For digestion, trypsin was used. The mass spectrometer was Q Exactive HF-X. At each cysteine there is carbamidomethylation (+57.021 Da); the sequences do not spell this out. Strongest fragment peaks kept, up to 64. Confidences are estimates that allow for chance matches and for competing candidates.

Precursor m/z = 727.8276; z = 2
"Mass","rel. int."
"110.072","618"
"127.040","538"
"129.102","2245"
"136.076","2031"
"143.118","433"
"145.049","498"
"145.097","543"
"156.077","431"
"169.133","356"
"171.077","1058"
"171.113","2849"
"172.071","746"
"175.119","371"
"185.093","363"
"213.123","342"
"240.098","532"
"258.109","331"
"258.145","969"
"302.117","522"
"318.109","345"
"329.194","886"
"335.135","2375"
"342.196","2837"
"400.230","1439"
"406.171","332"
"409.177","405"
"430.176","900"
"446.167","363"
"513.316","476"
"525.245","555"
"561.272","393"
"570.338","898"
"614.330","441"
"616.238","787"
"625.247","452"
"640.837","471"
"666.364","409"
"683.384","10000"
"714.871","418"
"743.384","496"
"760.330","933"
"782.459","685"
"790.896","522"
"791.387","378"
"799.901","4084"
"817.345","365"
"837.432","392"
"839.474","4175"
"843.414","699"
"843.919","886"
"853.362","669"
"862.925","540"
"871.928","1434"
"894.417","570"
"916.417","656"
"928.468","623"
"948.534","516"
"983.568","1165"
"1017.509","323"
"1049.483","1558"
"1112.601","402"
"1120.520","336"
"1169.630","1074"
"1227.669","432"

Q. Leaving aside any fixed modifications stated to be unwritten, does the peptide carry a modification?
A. Nope.

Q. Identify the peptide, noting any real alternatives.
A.
1) NGYAPVLDCHTAH	high

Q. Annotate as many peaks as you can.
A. H immonium at 110.072, Y immonium at 136.076, y1 at 156.077, b2 at 172.071, b3-NH3 at 318.109, b3 at 335.135, b4 at 406.171, y9 2+ at 525.245, y5 at 625.247, y7 at 853.362, y9 at 1049.483, y10 at 1120.520

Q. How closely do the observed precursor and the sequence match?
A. m/z (calc) = 727.8277; error = -0.1 ppm.